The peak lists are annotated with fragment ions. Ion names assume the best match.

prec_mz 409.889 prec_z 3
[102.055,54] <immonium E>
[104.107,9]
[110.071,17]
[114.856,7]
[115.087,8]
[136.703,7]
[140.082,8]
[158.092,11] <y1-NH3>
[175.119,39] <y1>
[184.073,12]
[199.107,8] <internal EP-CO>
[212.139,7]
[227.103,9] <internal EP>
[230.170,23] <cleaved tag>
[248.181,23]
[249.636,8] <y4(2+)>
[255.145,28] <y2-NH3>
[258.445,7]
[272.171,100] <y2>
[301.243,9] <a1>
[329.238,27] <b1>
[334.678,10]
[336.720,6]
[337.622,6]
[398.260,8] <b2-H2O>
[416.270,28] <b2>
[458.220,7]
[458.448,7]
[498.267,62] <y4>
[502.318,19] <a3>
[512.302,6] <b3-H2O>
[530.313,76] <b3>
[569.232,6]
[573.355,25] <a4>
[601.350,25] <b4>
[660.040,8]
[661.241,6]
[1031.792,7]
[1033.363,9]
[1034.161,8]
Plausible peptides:
- (tmt)-VSNAEPEPR (prob. 99%)
Mods: a TMT 6/10/11-plex tag on the N-terminus
Matched intensity: 75%
Bonds covered: 7 of 8
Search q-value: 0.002

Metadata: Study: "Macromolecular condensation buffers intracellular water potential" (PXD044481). The sample is from Mus musculus. Peptides were produced with trypsin as the protease. The measurements used Q Exactive as the mass spectrometer and HCD for fragmentation.